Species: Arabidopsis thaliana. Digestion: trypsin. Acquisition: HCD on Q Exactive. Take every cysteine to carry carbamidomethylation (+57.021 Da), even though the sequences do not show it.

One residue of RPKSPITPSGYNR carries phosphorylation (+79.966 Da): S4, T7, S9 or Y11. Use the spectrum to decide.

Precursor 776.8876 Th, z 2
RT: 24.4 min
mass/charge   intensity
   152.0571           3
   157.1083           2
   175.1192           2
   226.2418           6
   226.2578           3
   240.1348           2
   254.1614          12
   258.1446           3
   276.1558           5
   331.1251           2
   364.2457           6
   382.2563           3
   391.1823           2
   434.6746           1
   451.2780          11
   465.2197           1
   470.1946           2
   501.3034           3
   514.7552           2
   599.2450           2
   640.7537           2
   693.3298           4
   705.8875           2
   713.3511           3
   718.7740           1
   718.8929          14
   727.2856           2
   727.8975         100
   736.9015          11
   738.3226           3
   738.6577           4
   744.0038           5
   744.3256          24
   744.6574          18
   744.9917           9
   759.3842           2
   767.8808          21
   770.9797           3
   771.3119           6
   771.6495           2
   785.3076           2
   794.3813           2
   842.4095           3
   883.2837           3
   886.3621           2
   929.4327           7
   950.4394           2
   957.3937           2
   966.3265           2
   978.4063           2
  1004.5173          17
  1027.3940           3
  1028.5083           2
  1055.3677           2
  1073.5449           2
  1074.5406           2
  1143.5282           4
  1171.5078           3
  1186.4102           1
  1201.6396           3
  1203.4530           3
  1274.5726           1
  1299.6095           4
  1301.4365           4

RPKS[Phospho]PITPSGYNR, modified at S4. The site that agrees with b6 at 759.3842, y7 at 794.3813 and y9 at 1004.5173 is S4 and not T7. On the basis of y6 at 693.3298, y7 at 794.3813 and y9 at 1004.5173, the site that fits is S4, not S9. Localization to S4 is in line with y6 at 693.3298, y7 at 794.3813 and y9 at 1004.5173; localization to Y11 is not.

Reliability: confident
Fragment assignments: prec-H3PO4²⁺ (727.8975), prec-H2O²⁺ (767.8808), y9 (1004.5173), b2 (254.1614), b4-H3PO4 (451.2780), b3-H2O (364.2457), y11 (1299.6095), y6 (693.3298), y11-H3PO4 (1201.6396), y10 (1171.5078), b3 (382.2563), y1 (175.1192), y10-H3PO4 13C (1074.5406), y10-H3PO4 (1073.5449), y7 (794.3813), y1-H2O (157.1083), b6 (759.3842)